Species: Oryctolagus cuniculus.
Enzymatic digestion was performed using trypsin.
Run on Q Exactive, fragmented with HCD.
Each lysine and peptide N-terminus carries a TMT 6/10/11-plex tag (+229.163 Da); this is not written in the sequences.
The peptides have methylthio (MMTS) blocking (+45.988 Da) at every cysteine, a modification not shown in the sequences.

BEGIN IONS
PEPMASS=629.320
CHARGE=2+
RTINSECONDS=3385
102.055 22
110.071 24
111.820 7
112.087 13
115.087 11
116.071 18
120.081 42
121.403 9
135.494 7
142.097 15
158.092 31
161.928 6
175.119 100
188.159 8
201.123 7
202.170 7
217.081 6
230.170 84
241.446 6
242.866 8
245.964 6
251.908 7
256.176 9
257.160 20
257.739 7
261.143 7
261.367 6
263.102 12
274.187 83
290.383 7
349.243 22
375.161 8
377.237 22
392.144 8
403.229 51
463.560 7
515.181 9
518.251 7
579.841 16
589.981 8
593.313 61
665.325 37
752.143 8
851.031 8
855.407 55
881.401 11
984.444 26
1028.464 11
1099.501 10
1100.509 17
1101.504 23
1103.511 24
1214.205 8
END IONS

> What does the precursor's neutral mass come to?
1256.625 Da, calculated as (m/z − 1.00728) × 2.

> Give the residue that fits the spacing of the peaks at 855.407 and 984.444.
The two peaks differ by 129.037; this matches glutamate (E), residue mass 129.043.

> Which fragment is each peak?
m/z 175.119: y1
m/z 274.187: y2
m/z 403.229: y3
m/z 518.251: y4
m/z 665.325: y5
m/z 881.401: y7
m/z 377.237: b1
m/z 593.313: b3
m/z 855.407: b5
m/z 984.444: b6
m/z 158.092: y1-NH3
m/z 256.176: y2-H2O
m/z 257.160: y2-NH3
m/z 349.243: a1
m/z 217.081: internal-TD
m/z 263.102: internal-DF
m/z 392.144: internal-FDE
m/z 102.055: imm E
m/z 112.087: imm R-NH3
m/z 120.081: imm F
m/z 230.170: whole tag

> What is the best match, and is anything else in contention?
FTDFDEVR
Confidence: confident